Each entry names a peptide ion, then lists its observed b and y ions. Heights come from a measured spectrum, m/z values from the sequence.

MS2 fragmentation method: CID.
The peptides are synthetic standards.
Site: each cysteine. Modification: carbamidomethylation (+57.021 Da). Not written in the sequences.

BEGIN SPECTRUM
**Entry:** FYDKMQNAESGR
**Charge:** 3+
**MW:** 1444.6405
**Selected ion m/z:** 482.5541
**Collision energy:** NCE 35
175.119 Th / 0.82 <y1>
232.140 Th / 0.97 <y2>
260.130 Th / 0.97 <y5++>
311.139 Th / 10.68 <b2>
317.151 Th / 1.34 <y6++>
319.172 Th / 8.26 <y3>
343.154 Th / 0.56 <b5++>
381.180 Th / 2.24 <y7++>
407.184 Th / 2.66 <b6++>
426.166 Th / 9.01 <b3>
446.701 Th / 21.70 <y8++>
448.215 Th / 20.24 <y4>
464.205 Th / 21.37 <b7++>
499.724 Th / 4.50 <b8++>
510.748 Th / 4.55 <y9++>
519.252 Th / 5.72 <y5>
554.261 Th / 0.91 <b4>
564.245 Th / 3.43 <b9++>
568.262 Th / 100.00 <y10++>
607.761 Th / 2.09 <b10++>
633.295 Th / 6.16 <y6>
636.272 Th / 0.77 <b11++>
649.793 Th / 24.96 <y11++>
685.301 Th / 0.66 <b5>
761.354 Th / 0.51 <y7>
813.360 Th / 1.37 <b6>
892.394 Th / 0.85 <y8>
927.403 Th / 0.63 <b7>
998.440 Th / 0.36 <b8>
1127.483 Th / 0.03 <b9>
END SPECTRUM

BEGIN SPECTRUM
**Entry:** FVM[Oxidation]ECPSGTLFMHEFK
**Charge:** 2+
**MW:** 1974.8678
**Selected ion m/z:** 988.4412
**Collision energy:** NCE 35
294.181 Th / 2.16 <y2>
394.180 Th / 6.21 <b3>
423.224 Th / 3.09 <y3>
523.222 Th / 7.24 <b4>
526.765 Th / 0.13 <y8++>
555.276 Th / 0.51 <y9++>
560.283 Th / 9.44 <y4>
598.792 Th / 0.27 <y10++>
647.318 Th / 1.76 <y11++>
683.253 Th / 18.44 <b5>
691.323 Th / 13.71 <y5>
727.334 Th / 8.28 <y12++>
777.333 Th / 0.21 <b13++>
780.305 Th / 0.86 <b6>
791.855 Th / 3.33 <y13++>
838.392 Th / 14.83 <y6>
841.854 Th / 1.59 <b14++>
865.373 Th / 40.70 <y14++>
867.338 Th / 4.14 <b7>
914.907 Th / 5.77 <y15++>
915.388 Th / 8.00 <b15++>
924.359 Th / 5.99 <b8>
951.476 Th / 9.62 <y7>
1025.407 Th / 2.18 <b9>
1052.523 Th / 4.18 <y8>
1109.545 Th / 11.98 <y9>
1138.491 Th / 3.04 <b10>
1196.577 Th / 5.87 <y10>
1285.559 Th / 2.99 <b11>
1293.630 Th / 100.00 <y11>
1416.600 Th / 3.49 <b12>
1453.660 Th / 23.12 <y12>
1553.659 Th / 6.01 <b13>
1582.703 Th / 13.24 <y13>
1682.701 Th / 7.18 <b14>
1729.738 Th / 1.02 <y14>
1829.770 Th / 1.53 <b15>
END SPECTRUM

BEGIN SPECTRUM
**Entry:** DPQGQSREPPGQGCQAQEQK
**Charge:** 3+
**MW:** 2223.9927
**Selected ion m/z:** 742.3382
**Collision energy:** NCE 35
213.087 Th / 0.80 <b2>
266.640 Th / 0.05 <y4++>
275.171 Th / 3.42 <y2>
302.158 Th / 0.16 <y5++>
341.146 Th / 4.70 <b3>
366.188 Th / 0.57 <y6++>
385.183 Th / 0.71 <b7++>
398.167 Th / 5.86 <b4>
404.214 Th / 4.39 <y3>
446.203 Th / 2.33 <y7++>
449.704 Th / 2.97 <b8++>
474.714 Th / 3.05 <y8++>
498.231 Th / 13.78 <b9++>
526.226 Th / 11.33 <b5>
532.273 Th / 8.03 <y4>
538.743 Th / 3.93 <y9++>
546.757 Th / 4.17 <b10++>
567.254 Th / 1.53 <y10++>
575.268 Th / 3.85 <b11++>
603.310 Th / 13.60 <y5>
613.258 Th / 6.04 <b6>
615.780 Th / 12.14 <y11++>
664.307 Th / 100.00 <y12++>
667.808 Th / 8.36 <b13++>
728.828 Th / 3.25 <y13++>
731.368 Th / 10.13 <y6>
747.823 Th / 0.16 <b14++>
769.359 Th / 9.93 <b7>
806.878 Th / 20.61 <y14++>
811.852 Th / 8.18 <b15++>
847.371 Th / 13.02 <b16++>
850.394 Th / 69.34 <y15++>
891.399 Th / 8.36 <y7>
898.401 Th / 63.23 <b8>
948.420 Th / 39.87 <y8>
975.922 Th / 16.09 <b18++>
995.454 Th / 4.01 <b9>
1055.490 Th / 0.26 <y19++>
1076.479 Th / 3.34 <y9>
1092.507 Th / 0.09 <b10>
1133.500 Th / 6.31 <y10>
1149.528 Th / 3.16 <b11>
1230.553 Th / 11.08 <y11>
1277.587 Th / 2.42 <b12>
1327.606 Th / 4.93 <y12>
1334.608 Th / 0.65 <b13>
1456.649 Th / 0.29 <y13>
1494.639 Th / 0.10 <b14>
1612.750 Th / 0.11 <y14>
1693.735 Th / 0.03 <b16>
END SPECTRUM

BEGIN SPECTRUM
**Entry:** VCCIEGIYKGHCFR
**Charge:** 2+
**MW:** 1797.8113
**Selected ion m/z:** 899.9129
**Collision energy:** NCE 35
260.106 Th / 3.24 <b2>
322.187 Th / 6.95 <y2>
420.137 Th / 15.38 <b3>
482.218 Th / 15.66 <y3>
484.232 Th / 6.27 <y7++>
533.221 Th / 11.68 <b4>
569.285 Th / 5.06 <y9++>
619.277 Th / 21.51 <y4>
659.308 Th / 6.42 <b11++>
662.264 Th / 10.78 <b5>
676.298 Th / 100.00 <y5>
690.348 Th / 11.57 <y11++>
719.285 Th / 12.19 <b6>
739.323 Th / 7.45 <b12++>
770.363 Th / 38.06 <y12++>
804.393 Th / 44.14 <y6>
812.857 Th / 7.98 <b13++>
832.369 Th / 13.75 <b7>
850.379 Th / 21.55 <y13++>
967.457 Th / 82.81 <y7>
995.432 Th / 2.99 <b8>
1080.541 Th / 17.61 <y8>
1137.562 Th / 85.94 <y9>
1180.549 Th / 4.75 <b10>
1266.605 Th / 36.84 <y10>
1317.608 Th / 10.80 <b11>
1379.689 Th / 8.06 <y11>
1477.638 Th / 2.24 <b12>
1624.707 Th / 7.11 <b13>
END SPECTRUM

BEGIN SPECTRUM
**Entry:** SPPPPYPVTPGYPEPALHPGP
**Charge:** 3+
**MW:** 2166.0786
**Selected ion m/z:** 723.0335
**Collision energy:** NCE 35
204.106 Th / 0.19 <y4++>
270.145 Th / 4.02 <y3>
282.145 Th / 0.98 <b3>
344.692 Th / 7.46 <y7++>
379.198 Th / 0.34 <b4>
407.204 Th / 3.61 <y4>
409.214 Th / 1.61 <y8++>
457.740 Th / 100.00 <y9++>
520.288 Th / 1.69 <y5>
539.272 Th / 5.92 <y10++>
567.783 Th / 1.22 <y11++>
591.325 Th / 6.38 <y6>
616.309 Th / 66.26 <y12++>
639.314 Th / 33.52 <b6>
666.833 Th / 19.43 <y13++>
688.378 Th / 38.43 <y7>
736.366 Th / 0.39 <b7>
764.893 Th / 16.42 <y15++>
817.420 Th / 3.78 <y8>
835.435 Th / 14.09 <b8>
894.951 Th / 1.85 <y17++>
914.473 Th / 93.12 <y9>
936.483 Th / 52.25 <b9>
943.478 Th / 0.82 <y18++>
949.478 Th / 4.55 <b18++>
1026.515 Th / 10.23 <b20++>
1033.535 Th / 0.32 <b10>
1077.536 Th / 0.68 <y10>
1090.557 Th / 16.91 <b11>
1134.558 Th / 1.51 <y11>
1231.611 Th / 4.67 <y12>
1253.620 Th / 31.45 <b12>
1332.658 Th / 0.30 <y13>
1350.673 Th / 0.41 <b13>
1479.715 Th / 1.21 <b14>
END SPECTRUM

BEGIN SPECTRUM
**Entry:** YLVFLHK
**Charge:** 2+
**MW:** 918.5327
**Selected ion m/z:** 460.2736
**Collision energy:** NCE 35
147.113 Th / 1.60 <y1>
277.155 Th / 37.96 <b2>
284.172 Th / 2.44 <y2>
322.200 Th / 3.23 <y5++>
376.223 Th / 5.93 <b3>
378.742 Th / 4.38 <y6++>
387.221 Th / 0.11 <b6++>
397.256 Th / 4.49 <y3>
523.292 Th / 0.82 <b4>
544.324 Th / 28.59 <y4>
636.376 Th / 1.69 <b5>
643.393 Th / 100.00 <y5>
756.477 Th / 7.10 <y6>
773.434 Th / 7.87 <b6>
END SPECTRUM

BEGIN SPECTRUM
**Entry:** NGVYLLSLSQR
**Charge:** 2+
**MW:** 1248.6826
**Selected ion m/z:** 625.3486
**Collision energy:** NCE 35
175.119 Th / 0.24 <y1>
271.140 Th / 36.13 <b3>
303.178 Th / 8.69 <y2>
352.208 Th / 0.70 <y6++>
390.210 Th / 42.82 <y3>
434.203 Th / 11.04 <b4>
490.282 Th / 7.82 <y8++>
503.294 Th / 30.47 <y4>
539.816 Th / 4.71 <y9++>
547.287 Th / 21.17 <b5>
568.327 Th / 88.62 <y10++>
590.326 Th / 67.68 <y5>
660.372 Th / 22.08 <b6>
703.410 Th / 42.55 <y6>
747.404 Th / 9.34 <b7>
816.494 Th / 27.61 <y7>
860.488 Th / 11.21 <b8>
947.520 Th / 6.03 <b9>
979.557 Th / 100.00 <y8>
1075.578 Th / 4.36 <b10>
1078.625 Th / 1.50 <y9>
1135.647 Th / 0.30 <y10>
END SPECTRUM

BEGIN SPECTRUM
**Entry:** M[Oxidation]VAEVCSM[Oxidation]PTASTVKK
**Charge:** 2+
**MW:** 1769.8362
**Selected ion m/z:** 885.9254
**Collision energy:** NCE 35
247.111 Th / 0.14 <b2>
275.208 Th / 1.25 <y2>
318.148 Th / 9.83 <b3>
374.276 Th / 2.12 <y3>
416.250 Th / 0.60 <y8++>
447.191 Th / 17.16 <b4>
475.324 Th / 8.55 <y4>
489.768 Th / 0.75 <y9++>
533.284 Th / 0.74 <y10++>
546.259 Th / 15.58 <b5>
562.356 Th / 16.09 <y5>
613.299 Th / 4.68 <y11++>
633.393 Th / 9.96 <y6>
662.834 Th / 8.33 <y12++>
706.290 Th / 7.29 <b6>
727.355 Th / 11.18 <y13++>
734.441 Th / 3.89 <y7>
762.873 Th / 38.04 <y14++>
793.322 Th / 4.67 <b7>
812.408 Th / 10.44 <y15++>
812.873 Th / 10.44 <b15++>
831.493 Th / 100.00 <y8>
940.357 Th / 14.11 <b8>
978.529 Th / 14.89 <y9>
1037.410 Th / 0.39 <b9>
1065.561 Th / 29.91 <y10>
1138.458 Th / 3.35 <b10>
1209.495 Th / 5.73 <b11>
1225.592 Th / 69.34 <y11>
1296.527 Th / 3.96 <b12>
1324.660 Th / 38.23 <y12>
1397.575 Th / 1.36 <b13>
1453.703 Th / 19.76 <y13>
1496.643 Th / 5.61 <b14>
1524.740 Th / 11.40 <y14>
1623.808 Th / 0.56 <y15>
1624.738 Th / 1.66 <b15>
END SPECTRUM

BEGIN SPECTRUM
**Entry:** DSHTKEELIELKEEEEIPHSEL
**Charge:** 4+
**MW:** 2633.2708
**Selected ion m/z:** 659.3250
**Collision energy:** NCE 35
190.427 Th / 0.11 <b5+++>
203.066 Th / 0.55 <b2>
221.090 Th / 0.30 <b4++>
233.442 Th / 0.55 <b6+++>
243.121 Th / 6.22 <y4++>
261.145 Th / 1.46 <y2>
276.456 Th / 0.30 <b7+++>
285.138 Th / 1.88 <b5++>
291.648 Th / 3.00 <y5++>
314.151 Th / 0.36 <b8+++>
340.125 Th / 5.00 <b3>
348.177 Th / 7.07 <y3>
348.190 Th / 7.07 <y6++>
349.659 Th / 3.92 <b6++>
351.845 Th / 0.85 <b9+++>
394.859 Th / 1.64 <b10+++>
412.711 Th / 3.08 <y7++>
414.180 Th / 6.61 <b7++>
432.554 Th / 0.80 <b11+++>
441.173 Th / 5.15 <b4>
447.217 Th / 1.00 <y11+++>
470.722 Th / 26.64 <b8++>
475.252 Th / 0.56 <b12+++>
477.232 Th / 1.14 <y8++>
485.235 Th / 6.77 <y4>
518.267 Th / 10.33 <b13+++>
527.926 Th / 47.51 <y13+++>
561.281 Th / 9.13 <b14+++>
569.268 Th / 6.58 <b5>
582.288 Th / 100.00 <y5>
591.786 Th / 21.86 <b10++>
603.316 Th / 6.04 <y15+++>
606.275 Th / 7.31 <y10++>
646.330 Th / 15.58 <y16+++>
647.309 Th / 18.51 <b16+++>
648.328 Th / 15.10 <b11++>
670.322 Th / 7.39 <y11++>
689.344 Th / 1.26 <y17+++>
695.372 Th / 18.05 <y6>
698.310 Th / 7.56 <b6>
712.375 Th / 6.51 <b12++>
717.355 Th / 12.27 <b18+++>
726.864 Th / 29.15 <y12++>
732.042 Th / 9.81 <y18+++>
765.725 Th / 30.08 <y19+++>
776.896 Th / 6.30 <b13++>
791.386 Th / 89.40 <y13++>
792.052 Th / 29.86 <b20+++>
811.411 Th / 18.52 <y20+++>
824.415 Th / 13.12 <y7>
827.353 Th / 13.09 <b7>
835.066 Th / 31.32 <b21+++>
840.422 Th / 5.33 <y21+++>
841.418 Th / 13.51 <b14++>
847.928 Th / 69.19 <y14++>
904.470 Th / 15.54 <y15++>
905.939 Th / 12.94 <b15++>
940.437 Th / 19.58 <b8>
953.457 Th / 8.26 <y8>
968.991 Th / 2.16 <y16++>
970.460 Th / 91.02 <b16++>
1027.002 Th / 21.30 <b17++>
1033.512 Th / 3.11 <y17++>
1053.521 Th / 6.32 <b9>
1075.529 Th / 3.41 <b18++>
1082.500 Th / 3.51 <y9>
1097.560 Th / 0.75 <y18++>
1144.058 Th / 0.12 <b19++>
1182.564 Th / 2.66 <b10>
1187.574 Th / 0.27 <b20++>
1211.543 Th / 3.91 <y10>
1216.613 Th / 0.52 <y20++>
1295.648 Th / 2.86 <b11>
1339.638 Th / 0.50 <y11>
1423.743 Th / 0.21 <b12>
1452.722 Th / 0.24 <y12>
END SPECTRUM

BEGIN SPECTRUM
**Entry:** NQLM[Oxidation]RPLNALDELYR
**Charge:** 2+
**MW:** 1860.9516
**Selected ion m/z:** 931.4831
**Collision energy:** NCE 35
338.182 Th / 1.95 <y2>
356.193 Th / 1.49 <b3>
451.266 Th / 12.23 <y3>
492.258 Th / 0.50 <b8++>
497.254 Th / 0.71 <y8++>
503.228 Th / 1.44 <b4>
553.796 Th / 0.90 <y9++>
580.309 Th / 100.00 <y4>
584.319 Th / 0.97 <b10++>
602.322 Th / 0.58 <y10++>
641.832 Th / 1.40 <b11++>
659.329 Th / 6.04 <b5>
680.373 Th / 4.60 <y11++>
695.336 Th / 5.53 <y5>
706.354 Th / 2.42 <b12++>
756.382 Th / 0.70 <b6>
762.896 Th / 3.00 <b13++>
808.420 Th / 4.88 <y6>
810.432 Th / 3.27 <y13++>
844.427 Th / 1.50 <b14++>
869.466 Th / 3.50 <b7>
874.462 Th / 4.06 <y14++>
879.457 Th / 7.12 <y7>
983.509 Th / 2.23 <b8>
993.500 Th / 4.28 <y8>
1054.546 Th / 1.86 <b9>
1106.584 Th / 1.63 <y9>
1167.630 Th / 2.89 <b10>
1203.637 Th / 30.08 <y10>
1282.657 Th / 66.46 <b11>
1359.738 Th / 0.43 <y11>
1411.700 Th / 8.72 <b12>
1524.784 Th / 2.92 <b13>
1619.857 Th / 0.06 <y13>
1687.847 Th / 6.75 <b14>
END SPECTRUM

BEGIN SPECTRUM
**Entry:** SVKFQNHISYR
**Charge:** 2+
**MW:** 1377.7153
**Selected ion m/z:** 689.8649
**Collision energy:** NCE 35
295.668 Th / 0.11 <b5++>
315.203 Th / 1.98 <b3>
338.182 Th / 3.61 <y2>
421.219 Th / 0.45 <b7++>
425.214 Th / 22.05 <y3>
459.233 Th / 1.49 <y7++>
462.271 Th / 15.27 <b4>
477.761 Th / 2.27 <b8++>
521.277 Th / 0.35 <b9++>
532.767 Th / 15.27 <y8++>
538.298 Th / 14.16 <y4>
590.330 Th / 8.88 <b5>
596.815 Th / 100.00 <y9++>
646.349 Th / 13.09 <y10++>
675.357 Th / 17.65 <y5>
704.373 Th / 3.88 <b6>
789.400 Th / 28.25 <y6>
841.432 Th / 8.03 <b7>
917.459 Th / 42.04 <y7>
954.516 Th / 22.50 <b8>
1041.548 Th / 3.88 <b9>
1064.527 Th / 55.37 <y8>
1192.622 Th / 5.78 <y9>
1204.611 Th / 4.14 <b10>
END SPECTRUM